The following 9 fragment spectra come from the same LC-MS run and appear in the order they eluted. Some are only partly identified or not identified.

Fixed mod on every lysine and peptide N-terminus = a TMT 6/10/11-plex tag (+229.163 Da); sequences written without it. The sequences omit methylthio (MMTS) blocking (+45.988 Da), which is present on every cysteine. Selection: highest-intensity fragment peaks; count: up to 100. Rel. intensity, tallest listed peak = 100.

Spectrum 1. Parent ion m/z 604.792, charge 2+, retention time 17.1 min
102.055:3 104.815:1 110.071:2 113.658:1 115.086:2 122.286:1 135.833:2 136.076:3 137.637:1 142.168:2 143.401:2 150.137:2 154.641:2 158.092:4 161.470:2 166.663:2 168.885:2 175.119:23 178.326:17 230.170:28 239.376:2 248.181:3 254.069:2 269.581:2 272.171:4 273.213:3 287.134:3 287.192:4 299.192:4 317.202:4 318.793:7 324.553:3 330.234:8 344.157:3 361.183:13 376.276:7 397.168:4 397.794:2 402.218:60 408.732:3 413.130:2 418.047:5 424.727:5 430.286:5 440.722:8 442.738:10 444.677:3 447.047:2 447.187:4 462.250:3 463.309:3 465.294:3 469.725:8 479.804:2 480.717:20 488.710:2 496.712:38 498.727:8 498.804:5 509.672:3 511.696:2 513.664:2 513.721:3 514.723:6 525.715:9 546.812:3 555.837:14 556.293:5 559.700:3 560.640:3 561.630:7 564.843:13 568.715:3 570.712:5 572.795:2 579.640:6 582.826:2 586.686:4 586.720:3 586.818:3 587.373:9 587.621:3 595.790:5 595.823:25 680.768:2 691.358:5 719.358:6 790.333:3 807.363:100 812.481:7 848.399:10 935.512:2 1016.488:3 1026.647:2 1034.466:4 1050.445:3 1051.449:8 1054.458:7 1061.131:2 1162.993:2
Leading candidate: GDPGYEGER
Match confidence: 70%
Also possible: -
Observed mass: 1207.569 Da
Annotation: 807.363 -> y7; 402.218 -> b2; 230.170 -> tag ion; 175.119 -> y1; 361.183 -> y3; 848.399 -> b6; 719.358 -> b5; 556.293 -> b4; 595.790 -> precursor-H2O^2; 691.358 -> a5; 1034.466 -> b8; 447.187 -> internal PGYE; 158.092 -> y1-NH3; 287.192 -> b1; 102.055 -> E immonium; 287.134 -> y2-NH3; 790.333 -> y7-NH3; 344.157 -> y3-NH3; 136.076 -> Y immonium

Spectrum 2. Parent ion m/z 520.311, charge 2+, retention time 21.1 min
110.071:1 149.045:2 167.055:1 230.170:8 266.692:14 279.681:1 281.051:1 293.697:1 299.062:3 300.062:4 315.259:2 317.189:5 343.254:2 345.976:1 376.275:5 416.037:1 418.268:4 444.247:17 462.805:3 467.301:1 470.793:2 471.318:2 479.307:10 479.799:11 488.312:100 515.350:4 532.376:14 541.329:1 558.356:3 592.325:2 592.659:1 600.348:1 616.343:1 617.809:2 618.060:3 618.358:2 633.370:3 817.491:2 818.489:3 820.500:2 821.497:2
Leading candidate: unidentified
Observed mass: 1038.607 Da

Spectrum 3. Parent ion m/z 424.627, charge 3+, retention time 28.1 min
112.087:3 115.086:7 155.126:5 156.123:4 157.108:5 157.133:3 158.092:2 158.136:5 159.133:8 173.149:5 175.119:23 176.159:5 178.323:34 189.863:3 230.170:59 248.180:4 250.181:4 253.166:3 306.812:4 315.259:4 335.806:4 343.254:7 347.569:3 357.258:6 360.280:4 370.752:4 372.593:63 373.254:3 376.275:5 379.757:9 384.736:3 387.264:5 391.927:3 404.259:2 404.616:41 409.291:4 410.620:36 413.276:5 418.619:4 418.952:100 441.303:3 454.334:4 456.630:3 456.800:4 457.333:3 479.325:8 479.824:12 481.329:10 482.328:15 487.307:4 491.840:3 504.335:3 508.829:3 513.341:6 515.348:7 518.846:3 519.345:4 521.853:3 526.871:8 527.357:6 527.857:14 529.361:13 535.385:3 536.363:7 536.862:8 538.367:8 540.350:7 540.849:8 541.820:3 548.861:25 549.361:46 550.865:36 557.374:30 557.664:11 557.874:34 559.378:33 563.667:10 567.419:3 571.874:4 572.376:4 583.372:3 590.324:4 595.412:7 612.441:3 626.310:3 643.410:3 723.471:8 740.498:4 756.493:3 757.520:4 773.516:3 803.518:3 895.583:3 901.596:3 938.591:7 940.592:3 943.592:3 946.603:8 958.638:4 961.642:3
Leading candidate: LRLGAKR
Match confidence: 60%
Also possible: -
Observed mass: 1270.859 Da
Annotation: 418.952 -> precursor-NH3^3; 230.170 -> tag ion; 175.119 -> y1; 482.328 -> b2-NH3; 723.471 -> b5-NH3; 595.412 -> b3-NH3; 515.348 -> y2-NH3; 343.254 -> b1; 157.108 -> y1-H2O; 387.264 -> y5^2; 250.181 -> b2^2; 456.800 -> y6-NH3^2; 740.498 -> b5; 370.752 -> b5^2; 418.619 -> precursor-H2O^3; 315.259 -> a1; 612.441 -> b3; 773.516 -> y5; 643.410 -> y4-NH3; 756.493 -> y5-NH3; 112.087 -> R-NH3 immonium; 158.092 -> y1-NH3

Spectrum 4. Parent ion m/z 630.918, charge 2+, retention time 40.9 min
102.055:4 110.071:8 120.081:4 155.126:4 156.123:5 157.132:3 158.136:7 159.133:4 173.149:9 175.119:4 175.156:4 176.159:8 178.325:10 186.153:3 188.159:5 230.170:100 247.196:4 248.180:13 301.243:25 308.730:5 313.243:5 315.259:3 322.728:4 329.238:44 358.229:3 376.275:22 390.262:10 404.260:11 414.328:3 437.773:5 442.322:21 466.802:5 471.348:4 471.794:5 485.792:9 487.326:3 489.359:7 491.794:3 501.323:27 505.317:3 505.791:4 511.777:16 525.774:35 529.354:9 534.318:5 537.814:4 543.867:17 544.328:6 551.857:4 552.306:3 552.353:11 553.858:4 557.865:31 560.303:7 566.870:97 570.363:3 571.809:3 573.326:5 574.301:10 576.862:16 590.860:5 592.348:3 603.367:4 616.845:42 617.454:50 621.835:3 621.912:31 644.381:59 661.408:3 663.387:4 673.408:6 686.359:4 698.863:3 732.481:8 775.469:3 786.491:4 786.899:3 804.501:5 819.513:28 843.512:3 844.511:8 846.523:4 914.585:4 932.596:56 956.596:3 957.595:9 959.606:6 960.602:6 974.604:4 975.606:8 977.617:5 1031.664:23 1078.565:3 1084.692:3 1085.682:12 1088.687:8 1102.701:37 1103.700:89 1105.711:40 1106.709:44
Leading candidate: VLSSRLK
Match confidence: 55%
Also possible: -
Observed mass: 1259.821 Da
Annotation: 230.170 -> tag ion; 329.238 -> b1; 621.912 -> precursor-H2O^2; 301.243 -> a1; 376.275 -> y1; 442.322 -> b2; 529.354 -> b3; 489.359 -> y2; 466.802 -> y6^2; 471.348 -> y2-H2O; 414.328 -> a2

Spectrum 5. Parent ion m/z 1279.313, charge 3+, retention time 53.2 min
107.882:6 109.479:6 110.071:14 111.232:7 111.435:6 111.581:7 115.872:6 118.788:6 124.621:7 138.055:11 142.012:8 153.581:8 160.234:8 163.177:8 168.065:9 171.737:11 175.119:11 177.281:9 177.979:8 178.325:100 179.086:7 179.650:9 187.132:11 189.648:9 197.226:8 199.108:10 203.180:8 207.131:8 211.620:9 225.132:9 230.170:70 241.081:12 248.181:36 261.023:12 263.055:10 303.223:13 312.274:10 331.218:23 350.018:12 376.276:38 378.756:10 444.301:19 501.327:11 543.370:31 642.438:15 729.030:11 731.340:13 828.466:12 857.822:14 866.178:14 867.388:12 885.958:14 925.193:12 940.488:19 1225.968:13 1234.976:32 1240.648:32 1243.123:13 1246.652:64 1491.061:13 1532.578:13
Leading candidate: no reliable match
Observed mass: 3834.917 Da

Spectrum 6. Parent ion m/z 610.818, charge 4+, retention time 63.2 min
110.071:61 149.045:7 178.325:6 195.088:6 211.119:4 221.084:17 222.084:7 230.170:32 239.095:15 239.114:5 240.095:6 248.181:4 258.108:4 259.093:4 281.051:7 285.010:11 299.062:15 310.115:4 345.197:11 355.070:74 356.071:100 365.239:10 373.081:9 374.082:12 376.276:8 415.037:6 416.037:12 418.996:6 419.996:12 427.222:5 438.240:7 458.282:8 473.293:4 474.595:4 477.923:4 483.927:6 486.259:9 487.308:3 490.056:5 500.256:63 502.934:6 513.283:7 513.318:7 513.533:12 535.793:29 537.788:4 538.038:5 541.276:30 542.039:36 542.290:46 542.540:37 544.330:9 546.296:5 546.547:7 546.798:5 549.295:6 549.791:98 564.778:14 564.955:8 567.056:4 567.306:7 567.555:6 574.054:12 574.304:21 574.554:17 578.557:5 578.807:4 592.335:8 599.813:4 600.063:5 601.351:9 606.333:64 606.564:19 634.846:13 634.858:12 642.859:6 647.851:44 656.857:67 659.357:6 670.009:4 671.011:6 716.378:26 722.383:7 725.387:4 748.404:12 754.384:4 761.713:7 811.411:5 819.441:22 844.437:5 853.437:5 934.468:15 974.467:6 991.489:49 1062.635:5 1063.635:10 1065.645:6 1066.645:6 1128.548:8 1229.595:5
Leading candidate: no reliable match
Observed mass: 2439.243 Da

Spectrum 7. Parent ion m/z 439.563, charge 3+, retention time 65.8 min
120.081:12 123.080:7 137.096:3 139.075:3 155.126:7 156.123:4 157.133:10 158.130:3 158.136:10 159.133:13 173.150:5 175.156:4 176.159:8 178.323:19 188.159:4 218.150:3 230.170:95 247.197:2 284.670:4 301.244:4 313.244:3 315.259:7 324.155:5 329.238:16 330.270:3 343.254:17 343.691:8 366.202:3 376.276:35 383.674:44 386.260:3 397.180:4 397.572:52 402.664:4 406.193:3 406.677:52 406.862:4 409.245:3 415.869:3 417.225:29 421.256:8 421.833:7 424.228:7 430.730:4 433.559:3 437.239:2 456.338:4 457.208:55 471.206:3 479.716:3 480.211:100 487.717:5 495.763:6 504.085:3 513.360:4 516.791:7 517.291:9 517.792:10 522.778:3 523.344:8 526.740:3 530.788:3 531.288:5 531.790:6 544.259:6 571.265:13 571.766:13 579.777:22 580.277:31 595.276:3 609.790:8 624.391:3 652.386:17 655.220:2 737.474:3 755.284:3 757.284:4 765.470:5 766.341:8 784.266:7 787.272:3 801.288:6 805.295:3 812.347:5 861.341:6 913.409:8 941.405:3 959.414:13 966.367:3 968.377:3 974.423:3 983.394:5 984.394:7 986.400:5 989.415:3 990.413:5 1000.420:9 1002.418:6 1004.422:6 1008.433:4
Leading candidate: none found
Observed mass: 1315.667 Da

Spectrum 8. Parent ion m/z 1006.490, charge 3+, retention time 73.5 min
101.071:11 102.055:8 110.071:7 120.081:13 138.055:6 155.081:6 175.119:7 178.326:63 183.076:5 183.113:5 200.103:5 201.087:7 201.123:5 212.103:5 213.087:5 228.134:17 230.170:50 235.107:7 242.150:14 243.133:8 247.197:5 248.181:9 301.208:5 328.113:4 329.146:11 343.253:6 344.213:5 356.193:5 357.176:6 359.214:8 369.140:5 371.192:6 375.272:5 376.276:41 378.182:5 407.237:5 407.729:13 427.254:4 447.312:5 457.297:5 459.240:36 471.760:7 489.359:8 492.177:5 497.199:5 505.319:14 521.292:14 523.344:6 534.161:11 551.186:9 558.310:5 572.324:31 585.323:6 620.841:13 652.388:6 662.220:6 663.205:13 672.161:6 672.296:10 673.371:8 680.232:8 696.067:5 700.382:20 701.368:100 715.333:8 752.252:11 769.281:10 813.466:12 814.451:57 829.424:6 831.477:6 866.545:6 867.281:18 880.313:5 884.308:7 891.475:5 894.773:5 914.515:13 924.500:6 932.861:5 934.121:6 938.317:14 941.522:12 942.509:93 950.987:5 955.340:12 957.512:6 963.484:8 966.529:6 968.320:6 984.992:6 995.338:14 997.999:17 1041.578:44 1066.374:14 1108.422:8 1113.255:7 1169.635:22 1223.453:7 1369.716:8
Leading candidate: none found
Observed mass: 3016.448 Da

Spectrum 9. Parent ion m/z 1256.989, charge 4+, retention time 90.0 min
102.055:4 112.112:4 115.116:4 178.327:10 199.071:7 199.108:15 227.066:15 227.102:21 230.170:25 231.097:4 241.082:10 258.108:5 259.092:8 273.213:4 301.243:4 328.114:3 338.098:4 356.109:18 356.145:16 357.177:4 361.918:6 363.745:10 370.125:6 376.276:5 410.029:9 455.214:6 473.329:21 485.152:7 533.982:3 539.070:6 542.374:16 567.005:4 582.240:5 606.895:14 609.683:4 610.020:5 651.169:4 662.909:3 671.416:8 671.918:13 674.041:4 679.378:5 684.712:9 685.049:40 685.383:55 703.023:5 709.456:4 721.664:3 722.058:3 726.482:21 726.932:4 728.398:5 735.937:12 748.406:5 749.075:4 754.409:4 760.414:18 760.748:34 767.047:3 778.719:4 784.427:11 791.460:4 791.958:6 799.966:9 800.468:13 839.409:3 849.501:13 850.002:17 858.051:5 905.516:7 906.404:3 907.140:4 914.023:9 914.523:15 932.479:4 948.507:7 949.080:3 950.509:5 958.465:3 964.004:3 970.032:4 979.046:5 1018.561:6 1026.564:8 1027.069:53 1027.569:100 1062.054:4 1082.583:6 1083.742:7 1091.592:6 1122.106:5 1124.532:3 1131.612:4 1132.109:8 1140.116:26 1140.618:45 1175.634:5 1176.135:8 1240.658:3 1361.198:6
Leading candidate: no reliable match
Observed mass: 5023.927 Da

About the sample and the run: This one is from Mus musculus. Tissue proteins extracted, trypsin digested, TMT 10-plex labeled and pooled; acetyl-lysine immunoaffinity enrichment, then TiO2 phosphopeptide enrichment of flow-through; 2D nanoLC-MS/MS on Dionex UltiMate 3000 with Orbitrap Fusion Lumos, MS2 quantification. The sample: strain: C57BL/6J; material: quadriceps muscle; extract: TiO2 phosphopeptide enrichment (acetyl-lysine flow-through); sex: male; mixed groups: young, aged, aged + Corylin, pooled reference. Digested with trypsin. MS used: Orbitrap Fusion Lumos.